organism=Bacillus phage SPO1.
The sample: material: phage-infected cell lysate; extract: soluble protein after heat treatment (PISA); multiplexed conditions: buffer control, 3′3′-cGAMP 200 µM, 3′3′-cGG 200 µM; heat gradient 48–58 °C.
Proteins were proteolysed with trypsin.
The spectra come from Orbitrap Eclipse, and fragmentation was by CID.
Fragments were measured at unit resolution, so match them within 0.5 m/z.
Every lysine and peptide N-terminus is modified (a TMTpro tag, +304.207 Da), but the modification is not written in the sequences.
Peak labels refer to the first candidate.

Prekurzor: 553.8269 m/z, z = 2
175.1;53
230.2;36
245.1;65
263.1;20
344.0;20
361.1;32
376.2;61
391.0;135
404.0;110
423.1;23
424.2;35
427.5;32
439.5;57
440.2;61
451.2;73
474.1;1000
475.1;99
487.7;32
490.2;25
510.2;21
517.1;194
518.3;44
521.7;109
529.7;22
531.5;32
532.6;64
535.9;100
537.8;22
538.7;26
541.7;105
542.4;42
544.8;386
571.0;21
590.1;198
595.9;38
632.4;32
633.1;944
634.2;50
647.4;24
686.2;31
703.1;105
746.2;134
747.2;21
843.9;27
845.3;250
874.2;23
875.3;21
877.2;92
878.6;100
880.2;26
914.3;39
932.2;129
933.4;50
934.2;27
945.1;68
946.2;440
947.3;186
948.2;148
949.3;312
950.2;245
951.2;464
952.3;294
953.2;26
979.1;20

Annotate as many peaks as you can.
y3 +VSR 361.1, y4 +L 474.1, y6 +ND 703.1, b1 +V 404.0, b3 +ND 633.1, b4 +L 746.2, b5 +V 845.3, b6 +S 932.2, y3-17 344.0, y6-17 686.2, b6-18 914.3, a2 490.2, precursor-18(2+) 544.8, y4 13C 475.1, b3 13C 634.2, b4 13C 747.2, b6 13C 933.4

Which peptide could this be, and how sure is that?
VNDLVSR
Est. probability: 98%

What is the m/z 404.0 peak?
m/z 404.0 is labelled b1, which refers to the first residue (V), charge 1+.

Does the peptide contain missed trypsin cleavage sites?
None present.